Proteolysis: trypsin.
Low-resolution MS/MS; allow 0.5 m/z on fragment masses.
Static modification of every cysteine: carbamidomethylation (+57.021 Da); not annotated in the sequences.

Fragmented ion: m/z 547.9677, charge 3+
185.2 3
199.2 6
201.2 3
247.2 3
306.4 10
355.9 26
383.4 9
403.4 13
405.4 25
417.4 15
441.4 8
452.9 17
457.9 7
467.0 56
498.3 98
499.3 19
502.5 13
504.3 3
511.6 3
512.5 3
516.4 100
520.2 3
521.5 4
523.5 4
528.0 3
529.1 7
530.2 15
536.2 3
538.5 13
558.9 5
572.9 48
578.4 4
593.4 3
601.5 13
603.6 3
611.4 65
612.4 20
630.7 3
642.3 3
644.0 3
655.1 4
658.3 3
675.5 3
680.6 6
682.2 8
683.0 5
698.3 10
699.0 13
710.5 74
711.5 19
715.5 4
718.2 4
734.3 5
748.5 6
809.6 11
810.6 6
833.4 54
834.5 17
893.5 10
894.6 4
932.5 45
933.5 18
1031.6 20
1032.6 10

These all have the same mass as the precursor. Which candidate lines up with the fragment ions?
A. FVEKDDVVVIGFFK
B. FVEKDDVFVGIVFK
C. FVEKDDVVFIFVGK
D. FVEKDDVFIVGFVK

The peptide is FVEKDDVVVIGFFK (A).

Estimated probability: 99%
Annotated peaks: 247.2 (b2), 306.4 (y5++), 355.9 (y6++), 405.4 (y7++), 417.4 (b7++), 441.4 (y3), 467.0 (b8++), 498.3 (y4), 499.3 (y4 iso1), 504.3 (b4), 516.4 (b9++), 572.9 (b10++), 593.4 (y5-H2O), 601.5 (b11++), 611.4 (y5), 612.4 (y5 iso1), 698.3 (y12++), 710.5 (y6), 711.5 (y6 iso1), 734.3 (b6), 809.6 (y7), 810.6 (y7 iso1), 833.4 (b7), 834.5 (b7 iso1), 932.5 (b8), 933.5 (b8 iso1), 1031.6 (b9), 1032.6 (b9 iso1)